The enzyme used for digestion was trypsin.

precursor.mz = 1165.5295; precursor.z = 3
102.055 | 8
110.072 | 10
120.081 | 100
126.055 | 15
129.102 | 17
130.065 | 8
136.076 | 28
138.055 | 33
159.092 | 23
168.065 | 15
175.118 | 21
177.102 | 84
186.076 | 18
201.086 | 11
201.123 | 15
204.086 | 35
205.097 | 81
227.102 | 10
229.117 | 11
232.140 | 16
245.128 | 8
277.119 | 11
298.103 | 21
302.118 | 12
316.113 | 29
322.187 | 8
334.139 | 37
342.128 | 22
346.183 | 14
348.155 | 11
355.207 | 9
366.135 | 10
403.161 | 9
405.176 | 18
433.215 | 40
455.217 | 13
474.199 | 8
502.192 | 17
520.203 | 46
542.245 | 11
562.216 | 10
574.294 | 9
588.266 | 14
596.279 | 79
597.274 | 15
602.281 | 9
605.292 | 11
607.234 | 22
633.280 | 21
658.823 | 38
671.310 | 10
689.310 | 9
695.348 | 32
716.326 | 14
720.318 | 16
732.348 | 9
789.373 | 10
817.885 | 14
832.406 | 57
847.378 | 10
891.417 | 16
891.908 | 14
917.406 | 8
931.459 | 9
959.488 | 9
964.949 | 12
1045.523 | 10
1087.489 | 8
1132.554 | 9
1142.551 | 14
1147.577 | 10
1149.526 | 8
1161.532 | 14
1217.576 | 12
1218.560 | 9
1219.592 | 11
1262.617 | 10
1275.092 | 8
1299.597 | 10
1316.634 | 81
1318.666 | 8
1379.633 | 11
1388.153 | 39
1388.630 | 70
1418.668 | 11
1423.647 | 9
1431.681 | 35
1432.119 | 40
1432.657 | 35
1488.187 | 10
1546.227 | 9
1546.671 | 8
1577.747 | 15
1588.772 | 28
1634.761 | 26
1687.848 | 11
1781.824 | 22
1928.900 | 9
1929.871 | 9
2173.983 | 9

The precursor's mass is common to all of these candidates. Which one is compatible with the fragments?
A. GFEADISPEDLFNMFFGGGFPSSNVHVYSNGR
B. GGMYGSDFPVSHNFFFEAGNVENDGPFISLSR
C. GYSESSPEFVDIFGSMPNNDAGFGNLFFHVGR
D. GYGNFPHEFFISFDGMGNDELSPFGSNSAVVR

GFEADISPEDLFNMFFGGGFPSSNVHVYSNGR, labeled A. Count the b and y ions that match: 34 for A, 1 for B, 2 for C and 1 for D.

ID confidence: 0.99
Peak annotations:
175.12  y1
232.14  y2
346.18  y3
433.22  y4
596.28  y5
695.35  y6
832.41  y7
931.46  y8
1045.52  y9
1132.55  y10
1219.59  y11
1316.63  y12
658.82  y12 2+
732.35  y13 2+
1577.75  y15
789.37  y15 2+
1634.76  y16
817.89  y16 2+
1781.82  y17
891.42  y17 2+
1928.90  y18
964.95  y18 2+
2173.98  y20
1087.49  y20 2+
1217.58  y22 2+
1275.09  y23 2+
1388.15  y25 2+
1488.19  y27 2+
205.10  b2
334.14  b3
405.18  b4
520.20  b5
633.28  b6
720.32  b7
1299.60  y12-NH3
1379.63  y25-NH3 2+
502.19  b5-H2O
177.10  a2
605.29  a6
201.09  EA internal
201.12  IS internal
227.10  PE internal
229.12  DI internal
245.13  FP internal
277.12  FE internal
298.10  EAD-H2O internal
316.11  EAD internal
342.13  PED internal
348.16  FEA internal
602.28  PEDLF internal
716.33  PEDLFN internal
102.06  imm E
110.07  imm H
120.08  imm F
136.08  imm Y